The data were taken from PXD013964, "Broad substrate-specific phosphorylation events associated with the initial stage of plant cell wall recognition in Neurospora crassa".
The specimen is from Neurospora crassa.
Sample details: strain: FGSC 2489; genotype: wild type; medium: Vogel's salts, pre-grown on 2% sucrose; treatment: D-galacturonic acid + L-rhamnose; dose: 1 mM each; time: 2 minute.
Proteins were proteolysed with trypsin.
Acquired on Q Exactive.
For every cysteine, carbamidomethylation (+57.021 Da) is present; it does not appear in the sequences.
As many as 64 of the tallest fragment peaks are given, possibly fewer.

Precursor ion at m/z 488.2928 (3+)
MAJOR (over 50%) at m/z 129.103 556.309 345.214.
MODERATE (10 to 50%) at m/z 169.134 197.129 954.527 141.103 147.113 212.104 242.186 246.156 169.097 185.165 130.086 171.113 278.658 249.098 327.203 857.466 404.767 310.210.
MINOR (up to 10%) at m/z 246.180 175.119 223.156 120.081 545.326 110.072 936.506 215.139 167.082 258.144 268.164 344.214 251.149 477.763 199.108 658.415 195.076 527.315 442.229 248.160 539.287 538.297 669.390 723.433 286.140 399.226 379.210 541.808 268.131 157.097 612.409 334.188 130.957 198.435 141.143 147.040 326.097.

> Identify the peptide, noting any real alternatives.
APVIKPSTLPNPTK
Confidence in the match: confident, 99%

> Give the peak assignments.
y_1-H2O at 129.103; y_1-NH3 at 130.086; a_2 at 141.103; y_1 at 147.113; b_2 at 169.097; int. PV-CO at 169.134; int. PT-CO at 171.113; int. PV at 197.129; int. PT at 199.108; int. PN at 212.104; int. TL at 215.139; int. IK at 242.186; y_2 at 248.160; int. PST-H2O at 268.131; b_3 at 268.164; y_5 2+ at 278.658; int. PST at 286.140; int. PVI at 310.210; y_3-H2O at 327.203; y_3 at 345.214; int. PSTL at 399.226; y_4-NH3 at 442.229; y_9 2+ at 477.763; y_5-H2O at 538.297; y_5-NH3 at 539.287; y_10 2+ at 541.808; y_5 at 556.309; y_6 at 669.390; y_8 at 857.466; y_9-H2O at 936.506; y_9 at 954.527

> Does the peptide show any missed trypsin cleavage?
None.

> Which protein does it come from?
ATP citrate synthase (NCU06783, V5IN52), residues 22 to 35.

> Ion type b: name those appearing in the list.
b2 and b3.

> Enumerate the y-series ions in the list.
y1, y2, y3, y5, y6, y8, y9 and y10.